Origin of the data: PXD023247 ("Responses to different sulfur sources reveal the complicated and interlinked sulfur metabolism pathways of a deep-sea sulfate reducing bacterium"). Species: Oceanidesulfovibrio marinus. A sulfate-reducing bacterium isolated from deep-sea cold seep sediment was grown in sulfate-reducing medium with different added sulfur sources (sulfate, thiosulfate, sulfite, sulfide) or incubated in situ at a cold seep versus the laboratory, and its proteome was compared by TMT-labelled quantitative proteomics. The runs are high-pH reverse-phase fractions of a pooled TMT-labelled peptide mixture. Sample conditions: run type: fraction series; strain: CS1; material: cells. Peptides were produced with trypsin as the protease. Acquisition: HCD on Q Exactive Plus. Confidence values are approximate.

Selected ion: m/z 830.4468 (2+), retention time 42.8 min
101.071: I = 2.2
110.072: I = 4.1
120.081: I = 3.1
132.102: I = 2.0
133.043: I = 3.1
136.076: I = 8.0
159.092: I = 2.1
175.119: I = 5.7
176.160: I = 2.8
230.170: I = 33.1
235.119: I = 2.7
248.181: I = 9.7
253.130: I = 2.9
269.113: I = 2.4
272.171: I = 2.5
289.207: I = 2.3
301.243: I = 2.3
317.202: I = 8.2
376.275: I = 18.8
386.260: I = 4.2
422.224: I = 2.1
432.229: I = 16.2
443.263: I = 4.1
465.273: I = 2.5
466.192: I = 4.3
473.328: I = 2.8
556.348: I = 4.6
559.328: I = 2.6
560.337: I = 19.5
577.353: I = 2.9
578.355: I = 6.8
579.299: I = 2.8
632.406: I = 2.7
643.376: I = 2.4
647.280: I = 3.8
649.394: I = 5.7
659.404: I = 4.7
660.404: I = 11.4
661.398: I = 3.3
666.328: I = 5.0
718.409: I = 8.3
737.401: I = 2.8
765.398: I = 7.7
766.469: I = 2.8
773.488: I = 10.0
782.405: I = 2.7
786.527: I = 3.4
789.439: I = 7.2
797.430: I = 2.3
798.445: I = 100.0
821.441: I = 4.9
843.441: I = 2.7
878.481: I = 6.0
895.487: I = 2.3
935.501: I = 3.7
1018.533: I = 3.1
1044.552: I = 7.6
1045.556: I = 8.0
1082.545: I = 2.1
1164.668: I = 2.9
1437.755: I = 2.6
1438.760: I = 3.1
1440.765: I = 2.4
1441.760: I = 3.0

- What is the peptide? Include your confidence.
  {"[TMT6plex]-SDFSVIGM[Oxidation]W[Oxidation]K[TMT6plex]": 0.90}

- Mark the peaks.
  120.081 (immonium F); 159.092 (immonium W); 230.170 (cleaved tag); 289.207 (a1); 317.202 (b1); 376.275 (y1); 432.229 (b2); 560.337 (y2-H2O); 578.355 (y2); 579.299 (b3); 666.328 (b4); 718.409 (y4-CH4SO); 737.401 (a5); 765.398 (b5); 782.405 (y4); 798.445 (precursor-CH4SO^2); 821.441 (precursor-H2O^2); 878.481 (b6); 895.487 (y5); 935.501 (b7); 1018.533 (b8-CH4SO); 1082.545 (b8); 1164.668 (y8-CH4SO)

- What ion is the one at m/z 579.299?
  At m/z 579.299: b3, corresponding to the first 3 residues (SDF), charge 1+.